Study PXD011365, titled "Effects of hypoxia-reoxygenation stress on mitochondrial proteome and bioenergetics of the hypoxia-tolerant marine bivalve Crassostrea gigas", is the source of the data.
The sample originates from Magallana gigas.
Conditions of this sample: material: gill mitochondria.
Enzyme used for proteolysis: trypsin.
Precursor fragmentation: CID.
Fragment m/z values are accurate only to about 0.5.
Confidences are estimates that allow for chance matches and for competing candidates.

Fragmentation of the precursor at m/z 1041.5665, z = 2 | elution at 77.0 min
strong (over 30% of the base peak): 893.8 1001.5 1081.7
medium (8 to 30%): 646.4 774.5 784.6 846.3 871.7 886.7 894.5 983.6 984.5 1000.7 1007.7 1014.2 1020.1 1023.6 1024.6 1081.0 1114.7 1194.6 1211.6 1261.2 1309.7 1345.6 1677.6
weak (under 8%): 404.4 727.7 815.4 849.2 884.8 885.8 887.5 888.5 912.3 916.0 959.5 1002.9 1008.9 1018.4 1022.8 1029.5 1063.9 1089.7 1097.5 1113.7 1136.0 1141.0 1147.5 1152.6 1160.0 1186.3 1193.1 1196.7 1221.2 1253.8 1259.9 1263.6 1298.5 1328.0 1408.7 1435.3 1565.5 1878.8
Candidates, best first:
1. YFFTDVDLPLSGPLSIIGK (99%)
Formula: C100H152N20O28
Explained intensity: 43%
Bond coverage: 9 of 18
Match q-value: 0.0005
Neutral mass: 2081.118 Da
Stretches of unproven order: Y1-F2, F3-D5, P9-L10, P13-I17, G18-K19
Ion assignments: [(646.4, "a5+ or y13-H2O++"), (727.7, "y7+"), (784.6, "y8+"), (871.7, "y9+"), (886.7, "y17++"), (888.5, "b7+"), (983.6, "b8-H2O+"), (1001.5, "b8+"), (1063.9, "y11-H2O+"), (1081.7, "y11+"), (1194.6, "y12+"), (1211.6, "b10+"), (1298.5, "b11+"), (1309.7, "y13+"), (1408.7, "y14+"), (1878.8, "b17+")]